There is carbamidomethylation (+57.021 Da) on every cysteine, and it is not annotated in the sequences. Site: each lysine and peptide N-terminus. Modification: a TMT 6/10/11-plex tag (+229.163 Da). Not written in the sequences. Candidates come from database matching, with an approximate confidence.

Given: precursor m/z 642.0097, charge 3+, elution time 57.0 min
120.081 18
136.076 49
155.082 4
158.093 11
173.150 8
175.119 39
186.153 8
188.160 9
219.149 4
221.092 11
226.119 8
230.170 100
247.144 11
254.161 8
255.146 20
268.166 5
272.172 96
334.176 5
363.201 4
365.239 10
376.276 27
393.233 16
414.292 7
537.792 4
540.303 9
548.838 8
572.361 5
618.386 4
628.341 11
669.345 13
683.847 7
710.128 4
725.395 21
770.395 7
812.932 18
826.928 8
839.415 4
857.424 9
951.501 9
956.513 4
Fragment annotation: 120.081 = imm F, 136.076 = imm Y, 155.082 = PG internal, 158.093 = y1-NH3, 175.119 = y1, 230.170 = cleaved tag, 254.161 = y2-H2O, 255.146 = y2-NH3, 268.166 = PGL internal, 272.172 = y2, 363.201 = y7^2, 365.239 = a1, 393.233 = b1, 540.303 = b2, 628.341 = y6, 669.345 = b3, 725.395 = y7, 770.395 = b4, 826.928 = b13^2, 839.415 = b5-H2O, 857.424 = b5, 951.501 = y9-NH3
Candidate: YFETSVSRPGLGEPR 99%
Modifications: only the fixed ones | Formula: C83[13C]4H135N22[15N]O26 | Calculated mass: 1923.0053 Da | Mass error: +1.0 ppm | Intensity explained: 76% | Observed mass: 1923.007 Da | Residues whose order the peaks leave open: V6-R8, G10-E13

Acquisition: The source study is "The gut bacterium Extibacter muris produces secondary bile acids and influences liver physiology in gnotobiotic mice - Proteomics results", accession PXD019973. The sample analysed here came from Mus musculus. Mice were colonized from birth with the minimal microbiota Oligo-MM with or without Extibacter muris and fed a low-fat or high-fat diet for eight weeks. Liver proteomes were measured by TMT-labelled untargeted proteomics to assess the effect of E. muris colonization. Conditions of this sample: material: liver. Proteins were proteolysed with trypsin. Acquired on Q Exactive HF.